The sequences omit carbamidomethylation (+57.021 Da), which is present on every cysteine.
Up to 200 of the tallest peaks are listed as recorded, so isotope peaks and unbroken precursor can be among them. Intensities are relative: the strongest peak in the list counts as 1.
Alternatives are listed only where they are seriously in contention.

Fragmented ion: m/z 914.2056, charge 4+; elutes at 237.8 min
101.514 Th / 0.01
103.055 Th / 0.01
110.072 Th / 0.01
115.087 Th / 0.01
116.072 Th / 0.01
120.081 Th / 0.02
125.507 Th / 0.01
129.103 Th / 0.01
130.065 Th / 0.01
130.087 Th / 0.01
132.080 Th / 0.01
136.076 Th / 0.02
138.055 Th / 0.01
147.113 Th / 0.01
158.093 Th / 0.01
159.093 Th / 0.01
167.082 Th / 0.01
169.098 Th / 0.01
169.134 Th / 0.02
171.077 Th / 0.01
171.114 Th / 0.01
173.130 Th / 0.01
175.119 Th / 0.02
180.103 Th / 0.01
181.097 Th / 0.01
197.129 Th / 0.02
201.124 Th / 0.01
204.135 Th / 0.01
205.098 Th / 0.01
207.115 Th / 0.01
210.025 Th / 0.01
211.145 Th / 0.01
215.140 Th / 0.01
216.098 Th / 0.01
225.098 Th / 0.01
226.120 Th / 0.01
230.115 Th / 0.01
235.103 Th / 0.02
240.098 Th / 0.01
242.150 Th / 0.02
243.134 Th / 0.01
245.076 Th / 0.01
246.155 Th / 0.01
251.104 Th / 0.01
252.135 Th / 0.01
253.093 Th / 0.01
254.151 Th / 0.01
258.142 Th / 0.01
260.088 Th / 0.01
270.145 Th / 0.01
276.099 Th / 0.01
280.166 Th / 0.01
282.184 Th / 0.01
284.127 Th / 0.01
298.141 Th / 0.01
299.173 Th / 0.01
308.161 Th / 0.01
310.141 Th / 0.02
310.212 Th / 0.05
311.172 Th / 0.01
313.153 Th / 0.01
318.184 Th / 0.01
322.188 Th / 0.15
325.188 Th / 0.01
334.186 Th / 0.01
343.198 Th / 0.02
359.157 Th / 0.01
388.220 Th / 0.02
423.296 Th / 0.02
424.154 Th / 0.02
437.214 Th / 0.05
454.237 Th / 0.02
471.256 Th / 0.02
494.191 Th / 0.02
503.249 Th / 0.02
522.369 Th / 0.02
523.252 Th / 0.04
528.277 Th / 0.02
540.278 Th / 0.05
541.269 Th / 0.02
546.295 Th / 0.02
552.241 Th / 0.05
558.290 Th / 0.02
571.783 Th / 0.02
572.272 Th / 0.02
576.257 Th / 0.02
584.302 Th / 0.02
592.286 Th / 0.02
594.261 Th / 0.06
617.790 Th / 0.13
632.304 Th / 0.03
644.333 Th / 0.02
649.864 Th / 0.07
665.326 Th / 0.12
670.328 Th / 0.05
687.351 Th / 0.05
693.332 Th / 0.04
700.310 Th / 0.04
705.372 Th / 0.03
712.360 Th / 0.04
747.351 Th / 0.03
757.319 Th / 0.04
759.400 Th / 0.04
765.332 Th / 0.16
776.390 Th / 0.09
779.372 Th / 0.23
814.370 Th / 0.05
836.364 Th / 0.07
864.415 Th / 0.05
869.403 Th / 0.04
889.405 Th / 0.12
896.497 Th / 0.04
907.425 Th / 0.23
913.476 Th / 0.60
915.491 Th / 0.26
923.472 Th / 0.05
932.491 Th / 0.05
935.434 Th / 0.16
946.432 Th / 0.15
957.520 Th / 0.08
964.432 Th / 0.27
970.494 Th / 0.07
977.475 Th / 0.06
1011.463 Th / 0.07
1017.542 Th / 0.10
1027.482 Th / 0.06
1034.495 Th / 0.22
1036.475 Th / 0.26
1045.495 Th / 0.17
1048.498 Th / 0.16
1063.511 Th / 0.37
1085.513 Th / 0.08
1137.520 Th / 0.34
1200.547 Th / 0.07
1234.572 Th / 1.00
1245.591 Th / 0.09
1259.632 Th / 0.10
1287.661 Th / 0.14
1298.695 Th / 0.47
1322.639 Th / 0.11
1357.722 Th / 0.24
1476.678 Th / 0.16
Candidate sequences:
1. QTLQSFSGDVPVLIVAGNHDVGNAPTEQNLDDFR, probability 99%
Molecular formula: C158H245N45O55
Theoretical neutral mass: 3652.7758 Da
Intensity explained: 48%
Bonds covered: 18 of 33
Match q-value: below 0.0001
Precursor neutral mass: 3652.793 Da
Annotated peaks:
110.072,Imm-H
120.081,Imm-F
158.093,y1-NH3
169.098,internal-AP
169.134,internal-VP-CO
171.114,internal-VA
175.119,y1
197.129,internal-VP
215.140,internal-TL
216.098,internal-QS
225.098,internal-HD-CO
230.115,b2
242.150,internal-LQ
252.135,internal-APT-H2O
253.093,internal-HD
260.088,internal-SGD
270.145,internal-APT
310.212,internal-PVL
322.188,y2
325.188,b3-H2O
343.198,b3
359.157,internal-TEQ
423.296,internal-PVLI
437.214,y3
454.237,b4-NH3
471.256,b4
522.369,internal-PVLIV
540.278,b5-H2O
541.269,b5-NH3
552.241,y4
558.290,b5
617.790,y10++
665.326,y5
687.351,b6-H2O
779.372,y6
889.405,y7-H2O
907.425,y7
946.432,b9-H2O
964.432,b9
1036.475,y8
1045.495,b10-H2O
1063.511,b10
1137.520,y9
1234.572,y10
1259.632,b12
1476.678,y13

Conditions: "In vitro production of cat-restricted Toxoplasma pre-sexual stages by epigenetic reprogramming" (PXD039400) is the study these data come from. Species in the dataset: Homo sapiens and Toxoplasma gondii RH. Conditions of this sample: strain: RH AP2XII-1 mAID / AP2XI-2 mAID; material: infected human foreskin fibroblast cells; genotype: AP2XII-1 and AP2XI-2 conditional double knockdown (auxin-inducible degron); treatment: indole-3-acetic acid (AP2 depletion); time: 48 h; medium: DMEM with 10% fetal bovine serum. Proteins were subjected to digestion with trypsin. Acquisition was done on Q Exactive HF.